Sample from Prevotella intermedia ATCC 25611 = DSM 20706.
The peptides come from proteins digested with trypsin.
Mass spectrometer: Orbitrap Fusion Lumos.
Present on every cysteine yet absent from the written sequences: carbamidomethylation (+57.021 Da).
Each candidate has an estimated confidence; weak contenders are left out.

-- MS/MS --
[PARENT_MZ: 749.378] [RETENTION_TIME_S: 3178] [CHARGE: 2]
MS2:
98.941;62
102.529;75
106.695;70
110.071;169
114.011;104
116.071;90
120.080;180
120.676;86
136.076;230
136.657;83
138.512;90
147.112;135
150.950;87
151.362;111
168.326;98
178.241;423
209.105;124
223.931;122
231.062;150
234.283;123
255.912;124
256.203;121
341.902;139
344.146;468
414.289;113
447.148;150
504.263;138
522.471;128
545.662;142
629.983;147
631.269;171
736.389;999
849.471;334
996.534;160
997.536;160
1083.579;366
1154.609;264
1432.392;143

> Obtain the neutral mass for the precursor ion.
1496.741 Da = 2 × (m/z − 1.00728).

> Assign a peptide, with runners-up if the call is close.
DDIASFLPSYLEK (99%)

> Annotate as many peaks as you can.
736.389 is y6, 344.146 is b3, 1083.579 is y9, 849.471 is y7, 1154.609 is y10, 136.076 is imm Y, 120.080 is imm F, 631.269 is b6-H2O, 997.536 is y8 iso1, 996.534 is y8, 231.062 is b2, 147.112 is y1

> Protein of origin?
Pyruvate, phosphate dikinase (CLI71_02495, A0A2A6EHQ0), residues 813 to 825 (not unique: other genes encoding it, 11).